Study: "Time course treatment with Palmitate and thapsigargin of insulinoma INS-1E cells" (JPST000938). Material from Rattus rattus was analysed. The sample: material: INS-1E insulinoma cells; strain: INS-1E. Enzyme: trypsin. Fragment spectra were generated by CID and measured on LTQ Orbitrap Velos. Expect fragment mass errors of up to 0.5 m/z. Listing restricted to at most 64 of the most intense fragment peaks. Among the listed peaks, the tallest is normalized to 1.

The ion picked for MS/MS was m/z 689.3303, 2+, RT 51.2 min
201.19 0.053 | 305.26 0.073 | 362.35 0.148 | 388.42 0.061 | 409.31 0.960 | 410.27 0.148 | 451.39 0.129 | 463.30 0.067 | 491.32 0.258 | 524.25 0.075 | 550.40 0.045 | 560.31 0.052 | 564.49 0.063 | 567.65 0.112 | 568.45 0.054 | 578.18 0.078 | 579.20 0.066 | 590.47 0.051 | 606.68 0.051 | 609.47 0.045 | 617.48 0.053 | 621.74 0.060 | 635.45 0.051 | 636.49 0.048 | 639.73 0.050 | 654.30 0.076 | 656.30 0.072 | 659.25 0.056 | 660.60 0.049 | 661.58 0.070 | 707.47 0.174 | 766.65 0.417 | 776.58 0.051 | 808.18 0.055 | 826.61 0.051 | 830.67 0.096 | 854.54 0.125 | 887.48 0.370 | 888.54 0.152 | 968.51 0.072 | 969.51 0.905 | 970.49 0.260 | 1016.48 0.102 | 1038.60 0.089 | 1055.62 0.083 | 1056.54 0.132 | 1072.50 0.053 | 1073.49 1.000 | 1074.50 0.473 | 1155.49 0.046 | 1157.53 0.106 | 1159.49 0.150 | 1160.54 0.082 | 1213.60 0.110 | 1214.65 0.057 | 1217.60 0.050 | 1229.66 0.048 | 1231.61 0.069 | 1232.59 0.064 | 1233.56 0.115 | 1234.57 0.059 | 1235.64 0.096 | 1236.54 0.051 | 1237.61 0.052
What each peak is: 409.31 y3+ +SFR | 524.25 y4+ +D | 887.48 y7+ +SEF | 1016.48 y8+ +E | 362.35 b1+ +(itraq8)-G | 491.32 b2+ +E | 707.47 b4+ +SE | 854.54 b5+ +F | 969.51 b6+ +D | 1056.54 b7+ +S | 305.26 y2-NH3+ | 654.30 y5-NH3+ | 560.31 b3-H2O+ | 1038.60 b7-H2O+ | 463.30 a2+ | 550.40 a3+ | 410.27 y3+ iso1 | 888.54 y7+ iso1 | 970.49 b6+ iso1
Best match: (itraq8)-GESEFDSFR (99%)
Precursor error: -4.0 ppm | Explained intensity: 47% | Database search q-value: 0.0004 | Order not shown by the fragments: S3-E4, F8-R9